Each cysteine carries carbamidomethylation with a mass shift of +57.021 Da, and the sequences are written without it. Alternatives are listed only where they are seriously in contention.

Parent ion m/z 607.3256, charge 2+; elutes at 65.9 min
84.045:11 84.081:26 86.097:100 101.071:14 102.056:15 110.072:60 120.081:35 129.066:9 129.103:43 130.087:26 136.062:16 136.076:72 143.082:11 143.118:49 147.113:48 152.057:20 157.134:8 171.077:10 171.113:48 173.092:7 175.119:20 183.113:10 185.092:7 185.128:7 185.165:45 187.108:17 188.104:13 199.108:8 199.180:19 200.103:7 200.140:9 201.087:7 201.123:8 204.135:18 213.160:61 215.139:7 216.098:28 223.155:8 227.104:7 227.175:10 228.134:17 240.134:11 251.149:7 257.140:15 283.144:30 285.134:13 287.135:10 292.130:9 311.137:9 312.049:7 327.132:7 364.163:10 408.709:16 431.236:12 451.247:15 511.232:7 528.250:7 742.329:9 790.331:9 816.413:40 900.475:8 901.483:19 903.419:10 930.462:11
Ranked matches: {"AVLNPNDTLEK": 0.90}
Mods: none
Molecular formula: C52H88N14O19
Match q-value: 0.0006
Protein match: Ubiquitin carboxyl-terminal hydrolase 47 (CELE_T05H10.1, Q22240)
Protein positions: 1142-1152
Organism: Caenorhabditis elegans
Precursor neutral mass: 1212.637 Da
Order taken from the database: A1-V2, P5-E10
Fragment annotation:
84.045,Imm-E-H2O
84.081,Imm-K-NH3
86.097,Imm-L/I
102.056,Imm-E
129.103,y1-H2O
130.087,y1-NH3
143.118,a2
147.113,y1
171.113,b2
327.132,internal PND
408.709,y7 2+
816.413,y7
930.462,y8

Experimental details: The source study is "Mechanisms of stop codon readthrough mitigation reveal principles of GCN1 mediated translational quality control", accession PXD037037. Organisms in this study: Caenorhabditis elegans and Homo sapiens. For digestion, trypsin was used. Note that the data were acquired on Q Exactive HF with HCD fragmentation.